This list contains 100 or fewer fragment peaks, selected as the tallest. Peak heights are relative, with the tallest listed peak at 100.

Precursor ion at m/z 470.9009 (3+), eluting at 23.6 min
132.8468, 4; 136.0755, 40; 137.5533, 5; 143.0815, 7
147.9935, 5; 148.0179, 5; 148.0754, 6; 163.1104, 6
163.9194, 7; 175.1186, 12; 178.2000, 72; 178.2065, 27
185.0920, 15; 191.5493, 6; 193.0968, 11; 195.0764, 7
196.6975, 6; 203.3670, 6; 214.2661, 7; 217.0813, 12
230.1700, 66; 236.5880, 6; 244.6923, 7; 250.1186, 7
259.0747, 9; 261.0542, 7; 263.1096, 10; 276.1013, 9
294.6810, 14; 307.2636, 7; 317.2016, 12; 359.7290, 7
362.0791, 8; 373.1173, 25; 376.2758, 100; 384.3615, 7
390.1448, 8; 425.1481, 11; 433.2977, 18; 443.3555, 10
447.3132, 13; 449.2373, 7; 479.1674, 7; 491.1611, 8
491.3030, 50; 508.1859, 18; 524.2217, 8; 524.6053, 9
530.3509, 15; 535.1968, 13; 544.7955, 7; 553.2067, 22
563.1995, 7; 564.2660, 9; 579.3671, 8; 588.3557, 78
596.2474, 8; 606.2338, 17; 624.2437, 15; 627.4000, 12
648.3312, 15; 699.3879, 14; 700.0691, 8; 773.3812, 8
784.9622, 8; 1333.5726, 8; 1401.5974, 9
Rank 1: QM(ox)NYAAQPDK(tmt), 99%
Mass error: -0.2 ppm | Explained intensity: 50% | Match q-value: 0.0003 | From protein: Ras-related protein Rap-2a (Rap2a, Q80ZJ1) | Location: 163-172 | Order not shown by the fragments: Q1-M2, A6-Q7
Interpreted peaks: 376.2758 = y1 | 491.3030 = y2 | 588.3557 = y3 | 294.6810 = y3²⁺ | 276.1013 = b2 | 390.1448 = b3 | 553.2067 = b4 | 624.2437 = b5 | 699.3879 = y4-NH3 | 259.0747 = b2-NH3 | 373.1173 = b3-NH3 | 535.1968 = b4-H2O | 606.2338 = b5-H2O | 596.2474 = a5 | 143.0815 = AA internal | 425.1481 = M(ox)NY internal | 136.0755 = imm. Y | 230.1700 = cleaved tag

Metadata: The biological material was derived from Mus musculus. Conditions of this sample: run type: fraction series; material: liver; genotype: Hlcs floxed; time: 24 h fasted; tmt mix: eGFP-injected control and iCre-injected Hlcs liver knockout; fraction: 14. Protein digestion was performed with trypsin. Acquired on Orbitrap Fusion Lumos with HCD.